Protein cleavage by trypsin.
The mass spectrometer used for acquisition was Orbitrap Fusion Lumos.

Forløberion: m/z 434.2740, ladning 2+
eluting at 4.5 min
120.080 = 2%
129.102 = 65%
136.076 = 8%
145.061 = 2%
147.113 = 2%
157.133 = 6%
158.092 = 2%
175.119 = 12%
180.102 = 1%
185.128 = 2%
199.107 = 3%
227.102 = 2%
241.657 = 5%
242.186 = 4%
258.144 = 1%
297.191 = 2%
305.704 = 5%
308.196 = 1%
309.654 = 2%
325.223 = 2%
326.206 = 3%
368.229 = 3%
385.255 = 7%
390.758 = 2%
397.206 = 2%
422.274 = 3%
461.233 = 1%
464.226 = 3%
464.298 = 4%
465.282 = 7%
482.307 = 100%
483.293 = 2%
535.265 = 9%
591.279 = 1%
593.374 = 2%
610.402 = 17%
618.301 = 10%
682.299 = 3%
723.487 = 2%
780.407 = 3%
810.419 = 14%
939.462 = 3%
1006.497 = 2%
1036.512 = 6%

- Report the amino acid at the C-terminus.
  R, that is, arginine.

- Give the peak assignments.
  b2 (145.06); y1-NH3 (158.09); y1 (175.12); y4 2+ (241.66); internal LK (242.19); b3 (258.14); y5-NH3 2+ (297.19); y5 2+ (305.70); internal PPL (308.20); b4-H2O (368.23); y3 (385.26); y7 2+ (390.76); y4-H2O (464.30); b5-H2O (465.28); y4 (482.31); b5 (483.29); y5-NH3 (593.37); y5 (610.40); y6 (723.49)

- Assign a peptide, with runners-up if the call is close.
  #1 SGLKPPLR (0.99)

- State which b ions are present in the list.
  b2, b3 and b5.

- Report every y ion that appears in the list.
  y1, y3, y4, y5, y6 and y7.

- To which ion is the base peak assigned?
  The signal at m/z 482.307 is annotated y4: the last 4 residues (PPLR), charge 1+.